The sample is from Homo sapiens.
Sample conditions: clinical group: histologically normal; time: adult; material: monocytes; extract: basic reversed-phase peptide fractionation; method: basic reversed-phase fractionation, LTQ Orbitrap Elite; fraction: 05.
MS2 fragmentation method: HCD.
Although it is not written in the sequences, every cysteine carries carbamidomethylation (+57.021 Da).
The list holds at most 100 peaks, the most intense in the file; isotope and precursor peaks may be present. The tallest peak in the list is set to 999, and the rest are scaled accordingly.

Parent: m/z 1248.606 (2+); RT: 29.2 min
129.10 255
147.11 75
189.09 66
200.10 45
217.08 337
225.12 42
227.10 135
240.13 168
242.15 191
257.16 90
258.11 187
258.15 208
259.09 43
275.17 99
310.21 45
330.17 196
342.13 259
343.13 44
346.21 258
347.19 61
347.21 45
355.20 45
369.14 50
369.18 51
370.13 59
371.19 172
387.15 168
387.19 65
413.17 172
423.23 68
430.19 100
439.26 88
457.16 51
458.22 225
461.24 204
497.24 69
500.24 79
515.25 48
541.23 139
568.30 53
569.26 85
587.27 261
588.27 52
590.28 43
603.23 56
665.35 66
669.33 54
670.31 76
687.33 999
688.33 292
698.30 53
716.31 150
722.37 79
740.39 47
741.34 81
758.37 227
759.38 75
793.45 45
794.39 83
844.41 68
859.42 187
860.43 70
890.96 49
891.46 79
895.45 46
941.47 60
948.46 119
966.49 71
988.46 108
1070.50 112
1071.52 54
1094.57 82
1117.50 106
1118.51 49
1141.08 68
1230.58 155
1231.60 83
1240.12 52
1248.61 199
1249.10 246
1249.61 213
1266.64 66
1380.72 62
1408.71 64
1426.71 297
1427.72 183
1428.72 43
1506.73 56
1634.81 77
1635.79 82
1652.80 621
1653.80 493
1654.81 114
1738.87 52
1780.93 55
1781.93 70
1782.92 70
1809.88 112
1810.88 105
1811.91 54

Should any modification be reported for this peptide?
No modification to report.

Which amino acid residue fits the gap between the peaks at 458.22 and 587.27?
The distance between the peaks is 129.05, which fits the residue mass of glutamate (E), 129.04.

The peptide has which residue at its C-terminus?
It is lysine (K).

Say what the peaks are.
y1 (147.11) | y2 (275.17) | y3 (346.21) | y4 (461.24) | y5 (590.28) | y6 (687.33) | y7 (758.37) | y8 (859.42) | y9 (988.46) | y10 (1117.50) | y11 (1230.58) | y13 (1426.71) | y15 (1652.80) | y16 2+ (890.96) | b2 (217.08) | b3 (330.17) | b4 (458.22) | b5 (587.27) | b6 (716.31) | b7 (844.41) | b8 (941.47) | b9 (1070.50) | b11 (1266.64) | b16 (1809.88) | y1-H2O (129.10) | y2-H2O (257.16) | y2-NH3 (258.15) | y6-H2O (669.33) | y6-NH3 (670.31) | y7-NH3 (741.34) | y13-H2O (1408.71) | y15-H2O (1634.81) | y15-NH3 (1635.79) | b5-H2O (569.26) | b6-H2O (698.30) | a2 (189.09) | precursor 2+ (1248.61) | int. AQ (200.10) | int. PE (227.10) | int. IQ (242.15) | int. QE (258.11) | int. EE (259.09) | int. PVL (310.21) | int. PED (342.13) | int. EKP (355.20) | int. QEE-H2O (369.14) | int. EEK-H2O (369.18) | int. EIQ (371.19) | int. QEE (387.15) | int. EEK (387.19) | int. APED (413.17) | int. PEPV (423.23) | int. EPVL (439.26) | int. EIQE (500.24) | int. QEEK (515.25) | int. PEDAQ (541.23) | int. PVLEE (568.30) | int. PEPVLE (665.35) | int. PED isotope (343.13) | y3 isotope (347.21) | b5 isotope (588.27) | y6 isotope (688.33) | y7 isotope (759.38) | y8 isotope (860.43) | y16 2+ isotope (891.46) | b9 isotope (1071.52) | precursor 2+ isotope (1249.10) | precursor 2+ 2nd isotope (1249.61) | y13 isotope (1427.72) | y13 2nd isotope (1428.72) | y15 isotope (1653.80) | y15 2nd isotope (1654.81) | b16 isotope (1810.88)

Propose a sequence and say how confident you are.
  SEIQEEKPEPVLEETAPEDAQK (99%)

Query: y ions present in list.
y1, y2, y3, y4, y5, y6, y7, y8, y9, y10, y11, y13, y15 and y16.

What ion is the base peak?
The annotation at m/z 687.33 is y6, which stands for the last 6 residues (PEDAQK), charge 1+.

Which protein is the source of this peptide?
Ras GTPase-activating protein-binding protein 1 (G3BP1, Q13283), residues 208 to 229.

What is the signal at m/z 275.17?
Ion: y2. m/z: 275.17. Corresponds to the last 2 residues (QK), charge 1+.